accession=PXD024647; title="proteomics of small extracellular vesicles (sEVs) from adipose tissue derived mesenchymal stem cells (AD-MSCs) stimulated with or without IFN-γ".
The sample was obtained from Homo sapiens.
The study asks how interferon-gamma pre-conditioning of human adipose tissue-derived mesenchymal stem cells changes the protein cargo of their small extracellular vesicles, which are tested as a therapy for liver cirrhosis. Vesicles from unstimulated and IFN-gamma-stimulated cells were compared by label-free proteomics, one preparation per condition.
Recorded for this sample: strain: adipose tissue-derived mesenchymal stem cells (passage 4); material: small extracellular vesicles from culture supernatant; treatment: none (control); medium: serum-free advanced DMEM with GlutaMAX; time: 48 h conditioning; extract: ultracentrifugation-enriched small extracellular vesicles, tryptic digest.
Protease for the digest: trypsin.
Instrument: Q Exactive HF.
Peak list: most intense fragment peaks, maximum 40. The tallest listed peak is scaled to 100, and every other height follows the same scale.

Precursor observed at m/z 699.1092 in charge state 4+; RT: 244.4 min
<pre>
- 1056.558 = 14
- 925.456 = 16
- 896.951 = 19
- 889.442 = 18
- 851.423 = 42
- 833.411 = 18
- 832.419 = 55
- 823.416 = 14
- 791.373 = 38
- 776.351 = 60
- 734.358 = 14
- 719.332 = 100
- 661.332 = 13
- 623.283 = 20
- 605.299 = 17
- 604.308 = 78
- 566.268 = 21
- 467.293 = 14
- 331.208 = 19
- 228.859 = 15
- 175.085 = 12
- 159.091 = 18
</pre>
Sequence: SVHNGAPAPVSGE[Carbamidomethyl]KDVVFLLDGSEGVR 10% or SVHNGAPAPVSGEKD[Carbamidomethyl]VVFLLDGSEGVR 10% or SVH[Carbamidomethyl]NGAPAPVSGEKDVVFLLDGSEGVR 10% or [Carbamidomethyl]-SVHNGAPAPVSGEKDVVFLLDGSEGVR 5%
Neutral mass: 2792.408 Da
Ion assignments for the leading candidate: [(331.208, "y3"), (566.268, "b6"), (604.308, "y6"), (719.332, "y7"), (734.358, "b8"), (832.419, "y8"), (851.423, "b17++")]